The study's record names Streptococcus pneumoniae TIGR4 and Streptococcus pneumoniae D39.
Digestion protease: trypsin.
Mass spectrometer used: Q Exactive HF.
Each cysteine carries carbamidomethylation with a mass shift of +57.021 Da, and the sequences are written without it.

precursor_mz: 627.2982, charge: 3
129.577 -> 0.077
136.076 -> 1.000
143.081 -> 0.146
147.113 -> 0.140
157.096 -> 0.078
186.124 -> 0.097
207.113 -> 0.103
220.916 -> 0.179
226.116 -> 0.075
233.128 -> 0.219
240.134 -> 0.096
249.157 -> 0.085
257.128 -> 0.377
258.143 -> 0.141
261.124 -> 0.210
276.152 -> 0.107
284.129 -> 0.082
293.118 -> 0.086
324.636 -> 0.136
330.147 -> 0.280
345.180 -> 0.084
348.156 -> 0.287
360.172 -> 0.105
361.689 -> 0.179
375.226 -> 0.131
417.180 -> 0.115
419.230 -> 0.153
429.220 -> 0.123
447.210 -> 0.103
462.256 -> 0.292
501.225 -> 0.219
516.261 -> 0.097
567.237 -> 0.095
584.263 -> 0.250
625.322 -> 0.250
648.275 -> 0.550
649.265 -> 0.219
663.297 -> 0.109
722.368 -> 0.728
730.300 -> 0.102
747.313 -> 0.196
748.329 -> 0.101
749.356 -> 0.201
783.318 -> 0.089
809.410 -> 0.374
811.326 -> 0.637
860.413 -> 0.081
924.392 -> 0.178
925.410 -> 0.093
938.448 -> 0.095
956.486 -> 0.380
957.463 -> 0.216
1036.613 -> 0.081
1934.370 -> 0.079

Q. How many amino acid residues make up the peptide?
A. The peptide has 15 residues.

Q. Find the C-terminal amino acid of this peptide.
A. Lysine, K.

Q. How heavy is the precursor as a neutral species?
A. Mass (neutral) 1878.873 Da, computed as (m/z − 1.00728) × 3.

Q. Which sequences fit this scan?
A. {"KNEEM[Oxidation]YLFSPYSVEK": 0.99}

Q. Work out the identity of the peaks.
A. 129.577 = y2-H2O^2, 136.076 = immonium Y, 147.113 = y1, 226.116 = b2-NH3, 233.128 = internal PY-CO, 258.143 = y2-H2O, 261.124 = internal PY, 276.152 = y2, 324.636 = b5^2, 330.147 = internal SPY-H2O, 348.156 = internal SPY, 361.689 = y6^2, 375.226 = y3, 462.256 = y4, 501.225 = b4, 584.263 = b5-CH4SO, 625.322 = y5, 648.275 = b5, 722.368 = y6, 809.410 = y7, 811.326 = b6, 860.413 = b7-CH4SO, 938.448 = y8-H2O, 956.486 = y8

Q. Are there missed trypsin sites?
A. Cleavage was missed after K1, for a total of 1.

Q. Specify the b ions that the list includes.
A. b4, b5 and b6.